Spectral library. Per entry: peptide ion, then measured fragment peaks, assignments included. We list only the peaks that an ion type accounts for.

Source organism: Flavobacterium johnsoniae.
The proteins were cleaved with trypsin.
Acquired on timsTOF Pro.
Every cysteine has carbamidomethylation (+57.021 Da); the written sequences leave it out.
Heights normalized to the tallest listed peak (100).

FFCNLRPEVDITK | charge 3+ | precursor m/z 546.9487
[248.159,4] (y(2)+)
[361.242,5] (y(3)+)
[455.169,9] (b(3)+)
[592.835,13] (y(10)++)
[746.383,20] (y(12)++)
[957.521,16] (y(8)+)
[1344.692,100] (y(11)+)
Assignment confidence: 99%